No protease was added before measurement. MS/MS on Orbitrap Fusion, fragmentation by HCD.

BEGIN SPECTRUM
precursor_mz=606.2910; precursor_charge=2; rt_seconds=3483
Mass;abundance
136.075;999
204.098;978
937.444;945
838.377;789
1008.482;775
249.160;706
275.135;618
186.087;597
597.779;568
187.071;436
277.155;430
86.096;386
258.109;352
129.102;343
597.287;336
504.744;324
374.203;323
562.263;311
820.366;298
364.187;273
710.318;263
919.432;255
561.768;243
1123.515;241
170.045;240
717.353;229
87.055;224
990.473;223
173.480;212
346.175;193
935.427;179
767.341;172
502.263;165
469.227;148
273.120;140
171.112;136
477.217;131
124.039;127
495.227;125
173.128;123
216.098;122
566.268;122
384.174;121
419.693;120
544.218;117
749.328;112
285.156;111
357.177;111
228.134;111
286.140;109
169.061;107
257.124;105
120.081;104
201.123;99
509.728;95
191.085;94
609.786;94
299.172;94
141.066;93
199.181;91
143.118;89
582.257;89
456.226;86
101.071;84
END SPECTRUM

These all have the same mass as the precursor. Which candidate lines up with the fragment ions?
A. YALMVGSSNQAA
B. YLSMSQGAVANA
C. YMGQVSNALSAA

YLSMSQGAVANA, labeled B.

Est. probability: 0.99
Peak identities:
mz,ion
136.075,immonium Y
204.098,y(2)
937.444,b(9)
838.377,b(8)
1008.482,b(10)
249.160,a(2)
275.135,y(3)
186.087,y(2)-18
597.779,precursor-17^2
187.071,y(2)-17
277.155,b(2)
86.096,immonium L/I
258.109,y(3)-17
597.287,precursor-18^2
374.203,y(4)
820.366,b(8)-18
364.187,b(3)
710.318,b(6)
919.432,b(9)-18
717.353,y(8)
87.055,immonium N
990.473,b(10)-18
346.175,b(3)-18
935.427,y(10)
767.341,b(7)
502.263,y(6)
273.120,internal SQG
171.112,internal AV
477.217,b(4)-18
495.227,b(4)
173.128,internal LS-28
216.098,internal SQ
749.328,b(7)-18
285.156,internal VAN
357.177,y(4)-17
228.134,internal GAV
257.124,y(3)-18
201.123,internal LS
299.172,internal GAVA
143.118,internal AV-28
582.257,b(5)
101.071,immonium Q